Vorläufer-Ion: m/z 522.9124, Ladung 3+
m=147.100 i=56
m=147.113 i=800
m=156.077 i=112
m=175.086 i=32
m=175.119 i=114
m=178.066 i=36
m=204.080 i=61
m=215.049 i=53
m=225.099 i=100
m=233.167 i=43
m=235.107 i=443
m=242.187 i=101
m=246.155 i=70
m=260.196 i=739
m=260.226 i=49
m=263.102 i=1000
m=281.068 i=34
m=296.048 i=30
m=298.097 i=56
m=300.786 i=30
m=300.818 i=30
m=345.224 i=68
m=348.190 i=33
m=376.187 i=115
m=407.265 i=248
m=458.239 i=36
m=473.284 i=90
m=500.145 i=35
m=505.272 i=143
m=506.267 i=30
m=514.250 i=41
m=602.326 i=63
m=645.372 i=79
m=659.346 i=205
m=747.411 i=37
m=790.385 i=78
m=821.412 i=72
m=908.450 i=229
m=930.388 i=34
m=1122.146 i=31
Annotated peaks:
mz,ion
175.119,y1
246.155,y2
345.224,y3
473.284,y4
602.326,y5
659.346,y6
790.385,y7
242.187,b2
Proposed peptide: LKEGDSM[+15.9949]MGEQVAR
Posterior probability: 85%
PTMs: oxidation on M7 | Formula: C62H107N19O24S2 | Matched intensity: 14% | Cleavages seen: 8 of 13 | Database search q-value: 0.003 | Taxon: Rattus norvegicus | Measured neutral mass: 1565.715 Da | Order not shown by the fragments: L1-K2, E3-M7

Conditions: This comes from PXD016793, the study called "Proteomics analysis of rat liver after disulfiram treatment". Organism: Rattus norvegicus. Recorded for this sample: strain: Sprague-Dawley; material: liver; treatment: disulfiram; dose: 100 mg/kg body weight; medium: standard diet; time: 12 weeks. The digest was prepared with trypsin. Mass spectrometer Q Exactive, fragmentation HCD.